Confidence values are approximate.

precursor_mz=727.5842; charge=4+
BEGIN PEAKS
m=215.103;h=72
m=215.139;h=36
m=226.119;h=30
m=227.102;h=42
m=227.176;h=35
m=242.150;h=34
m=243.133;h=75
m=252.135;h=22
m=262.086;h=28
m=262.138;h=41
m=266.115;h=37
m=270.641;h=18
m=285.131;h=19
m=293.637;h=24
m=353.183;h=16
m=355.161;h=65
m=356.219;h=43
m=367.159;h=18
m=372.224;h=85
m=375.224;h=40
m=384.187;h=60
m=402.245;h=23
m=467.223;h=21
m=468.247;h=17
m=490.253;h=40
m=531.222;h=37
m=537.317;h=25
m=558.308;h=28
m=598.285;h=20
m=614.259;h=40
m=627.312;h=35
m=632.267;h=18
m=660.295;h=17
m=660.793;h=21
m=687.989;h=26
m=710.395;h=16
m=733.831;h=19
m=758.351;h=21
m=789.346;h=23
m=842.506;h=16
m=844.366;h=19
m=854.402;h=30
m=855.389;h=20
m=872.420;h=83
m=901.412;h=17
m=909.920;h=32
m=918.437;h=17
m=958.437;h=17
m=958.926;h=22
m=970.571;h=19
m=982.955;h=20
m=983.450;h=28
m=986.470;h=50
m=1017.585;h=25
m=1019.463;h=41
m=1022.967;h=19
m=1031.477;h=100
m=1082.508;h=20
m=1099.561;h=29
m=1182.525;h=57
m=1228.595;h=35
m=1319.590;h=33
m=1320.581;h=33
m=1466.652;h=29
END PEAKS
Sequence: VDPTANM[Oxidation]TPEQLQFHYFNMHDLDK
Probability: 99%
Calculated mass: 2906.3004 Da
Share of listed intensity explained: 46%
Cleavages seen: 15 of 23
Protein: EF-hand domain-containing protein (CELE_F55A11.1, Q20796)
Species: Caenorhabditis elegans
Stretches of unproven order: V1-D2, P3-N6, M7-T8, L12-Q13, F17-N18, D23-K24
Assignments: 1031.477 (y16^2+), 215.103 (b2), 355.161 (int. PEQ), 384.187 (int. PTAN), 1182.525 (y9), 1019.463 (y8), 262.138 (y2), 375.224 (y3), 490.253 (y4), 531.222 (int. PTANM[Oxidation]), 627.312 (y5), 1319.590 (y10), 909.920 (y14-NH3^2+), 854.402 (y13^2+), 1466.652 (y11), 983.450 (y15^2+ isotope), 687.989 (y16^3+), 789.346 (y12-NH3^2+), 758.351 (y6), 660.793 (y10^2+ isotope), 598.285 (b6), 982.955 (y15^2+), 1022.967 (y16-NH3^2+), 733.831 (y11^2+), 468.247 (int. PEQL), 660.295 (y10^2+), 918.437 (y14^2+)

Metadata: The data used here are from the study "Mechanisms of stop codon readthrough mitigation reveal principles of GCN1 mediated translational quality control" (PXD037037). The study covers Caenorhabditis elegans and Homo sapiens. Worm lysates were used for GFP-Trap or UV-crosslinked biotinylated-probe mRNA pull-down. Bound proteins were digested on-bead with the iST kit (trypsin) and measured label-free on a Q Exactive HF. Enzyme used for proteolysis: trypsin. How were the spectra acquired? On Q Exactive HF, using HCD.